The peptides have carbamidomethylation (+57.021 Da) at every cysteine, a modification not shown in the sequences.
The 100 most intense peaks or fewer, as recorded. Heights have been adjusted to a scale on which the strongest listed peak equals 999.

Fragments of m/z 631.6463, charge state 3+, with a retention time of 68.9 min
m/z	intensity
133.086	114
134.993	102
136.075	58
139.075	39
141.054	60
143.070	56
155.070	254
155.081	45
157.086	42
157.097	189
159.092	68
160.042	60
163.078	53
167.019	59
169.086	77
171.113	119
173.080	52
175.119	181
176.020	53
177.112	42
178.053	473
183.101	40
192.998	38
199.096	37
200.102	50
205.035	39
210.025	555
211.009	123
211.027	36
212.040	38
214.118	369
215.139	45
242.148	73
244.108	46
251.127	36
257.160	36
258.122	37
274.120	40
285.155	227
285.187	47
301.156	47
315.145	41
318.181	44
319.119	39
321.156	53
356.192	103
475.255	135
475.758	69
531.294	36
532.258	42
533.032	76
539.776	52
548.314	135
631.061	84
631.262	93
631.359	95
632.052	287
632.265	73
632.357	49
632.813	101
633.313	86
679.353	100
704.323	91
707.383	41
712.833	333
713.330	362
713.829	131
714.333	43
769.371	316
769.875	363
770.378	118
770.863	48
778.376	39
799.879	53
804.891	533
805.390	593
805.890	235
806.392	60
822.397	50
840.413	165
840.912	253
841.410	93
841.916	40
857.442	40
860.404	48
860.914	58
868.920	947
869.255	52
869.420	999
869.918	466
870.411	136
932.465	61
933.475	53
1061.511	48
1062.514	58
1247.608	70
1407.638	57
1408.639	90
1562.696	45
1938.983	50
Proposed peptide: (carb)-LGAAICWENRMPLYR
Conf.: 45%
Could also be: (carb)-IGAAICWENRMPLYR, 45%
These differ only by I and L, which have the same mass.
Neutral mass: 1891.917 Da
Fragment assignments under the best match:
y1: 175.119
y4: 548.314
y5: 679.353
y7 2+: 475.255
y8 2+: 539.776
y10 2+: 712.833
y11 2+: 769.371
y12 2+: 804.891
y13 2+: 840.413
y14 2+: 868.920
b1: 157.097
b2: 214.118
b3: 285.155
b4: 356.192
b13 2+: 778.376
y2-NH3: 321.156
y4-NH3: 531.294
y8-NH3: 1061.511
y10-NH3: 1407.638
y10-NH3 2+: 704.323
y14-NH3 2+: 860.404
a3: 257.160
int GAA: 200.102
int IC: 274.120
imm. Y: 136.075
imm. W: 159.092
y7 2+ M+1: 475.758
y10 2+ M+1: 713.330
y10 2+ M+2: 713.829
y10 2+ M+3: 714.333
y11 2+ M+1: 769.875
y11 2+ M+2: 770.378
y12 2+ M+1: 805.390
y12 2+ M+2: 805.890
y12 2+ M+3: 806.392
y13 2+ M+1: 840.912
y13 2+ M+2: 841.410
y13 2+ M+3: 841.916
y14 2+ M+1: 869.420
y14 2+ M+2: 869.918
y8-NH3 M+1: 1062.514
y10-NH3 M+1: 1408.639

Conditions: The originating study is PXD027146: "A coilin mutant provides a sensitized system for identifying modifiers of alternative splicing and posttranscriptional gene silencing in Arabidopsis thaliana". This sample is of Arabidopsis thaliana origin. 2-week-old seedlings ground in liquid nitrogen, extracted in SPII+ buffer, anti-FLAG M2 or RFP-trap magnetic bead IP; digested peptides run on an Ultimate 3000 nanoLC with a 90 min gradient on a Q Exactive; Proteome Discoverer search against Araport11. Recorded for this sample: strain: Col-0; material: seedlings; time: 2 weeks old. enzyme=trypsin. Measured on Q Exactive (HCD).